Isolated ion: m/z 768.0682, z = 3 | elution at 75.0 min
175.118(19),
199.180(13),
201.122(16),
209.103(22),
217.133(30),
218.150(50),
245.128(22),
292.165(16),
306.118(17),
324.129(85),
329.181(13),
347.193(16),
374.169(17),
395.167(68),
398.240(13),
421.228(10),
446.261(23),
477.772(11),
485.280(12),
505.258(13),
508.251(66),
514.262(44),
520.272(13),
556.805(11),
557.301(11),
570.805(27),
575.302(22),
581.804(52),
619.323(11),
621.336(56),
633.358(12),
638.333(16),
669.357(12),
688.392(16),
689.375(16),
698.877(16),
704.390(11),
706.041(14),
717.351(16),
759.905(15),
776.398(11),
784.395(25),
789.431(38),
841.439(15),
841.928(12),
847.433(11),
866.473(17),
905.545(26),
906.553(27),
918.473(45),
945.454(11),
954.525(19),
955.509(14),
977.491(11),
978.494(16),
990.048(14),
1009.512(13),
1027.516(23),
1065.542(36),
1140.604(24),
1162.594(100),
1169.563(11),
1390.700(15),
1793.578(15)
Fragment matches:
ion	m/z
y2 +AK	218.150
y3 +E	347.193
y4 +V	446.261
y5 +E	575.302
y6 +L	688.392
y7 +T	789.431
y8 +E	918.473
y9 +F	1065.542
y10 +P	1162.594
y10^2+	581.804
y11^2+ +L	638.333
y12 +D	1390.700
y13^2+ +K	759.905
y14^2+ +Y	841.439
y16^2+ +LI	954.525
y17^2+ +A	990.048
b3 +DAH	324.129
b4 +A	395.167
b5 +L	508.251
b6 +I	621.336
b7 +Y	784.395
b9 +KD	1027.516
b9^2+	514.262
b10 +L	1140.604
b10^2+	570.805
b11^2+ +P	619.323
b17^2+	978.494
y2-NH3	201.122
y3-H2O	329.181
y5-H2O	557.301
b3-H2O	306.118
b9-H2O	1009.512
b9-H2O^2+	505.258
internal-AH	209.103
internal-PF-CO	217.133
internal-PF	245.128
internal-YK	292.165
internal-PFE	374.169
internal-IYKD	520.272
ID: DAHALIYKDLPFETLEVEAK
Probability correct: 99%
Chemical formula: C106H164N24O33
Calculated mass: 2301.1893 Da
Precursor error: -2.8 ppm
Share of listed intensity explained: 76%
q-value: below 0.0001
Protein's organism: Homo sapiens

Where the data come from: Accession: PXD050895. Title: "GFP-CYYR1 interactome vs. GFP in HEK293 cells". The sample comes from Homo sapiens. Recorded for this sample: strain: HEK293; material: cell lysate; extract: GFP-Trap affinity pull-down. Proteolytic enzyme: trypsin. Acquired on Q Exactive HF-X with HCD.